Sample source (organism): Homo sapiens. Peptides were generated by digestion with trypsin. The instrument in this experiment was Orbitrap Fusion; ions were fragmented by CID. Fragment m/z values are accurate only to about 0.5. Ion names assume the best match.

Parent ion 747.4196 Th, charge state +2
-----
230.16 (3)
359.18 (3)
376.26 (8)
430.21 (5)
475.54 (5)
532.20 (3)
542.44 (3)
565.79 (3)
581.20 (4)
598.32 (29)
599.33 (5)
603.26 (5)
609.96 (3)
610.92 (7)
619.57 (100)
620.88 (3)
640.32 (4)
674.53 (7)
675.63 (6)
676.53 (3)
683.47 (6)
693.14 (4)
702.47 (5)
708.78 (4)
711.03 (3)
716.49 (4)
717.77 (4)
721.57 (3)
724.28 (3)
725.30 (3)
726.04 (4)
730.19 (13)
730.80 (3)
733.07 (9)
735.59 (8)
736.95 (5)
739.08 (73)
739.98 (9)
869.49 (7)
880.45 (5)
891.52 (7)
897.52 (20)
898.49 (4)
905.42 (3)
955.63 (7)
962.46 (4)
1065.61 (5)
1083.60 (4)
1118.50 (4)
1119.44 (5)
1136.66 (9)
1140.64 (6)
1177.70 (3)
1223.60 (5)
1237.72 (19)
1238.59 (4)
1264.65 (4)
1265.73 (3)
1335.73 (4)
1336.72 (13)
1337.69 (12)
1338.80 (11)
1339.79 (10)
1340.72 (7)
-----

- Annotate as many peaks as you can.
  376.26 is y1, 475.54 is y2, 891.52 is y6, 962.46 is y7, 1177.70 is y9, 532.20 is b3, 603.26 is b4, 905.42 is b7, 1118.50 is b9, 359.18 is y1-17

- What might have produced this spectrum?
  [TMT6plex]-STNATNSNVK[TMT6plex], secure

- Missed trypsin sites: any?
  Zero missed sites.

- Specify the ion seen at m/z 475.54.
  Peak at m/z 475.54, assigned y2: the last 2 residues (VK), charge 1+.

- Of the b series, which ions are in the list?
  b3, b4, b7 and b9.

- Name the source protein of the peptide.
  ATPase family AAA domain-containing protein 5 (ATAD5, Q96QE3), residues 1277 to 1286.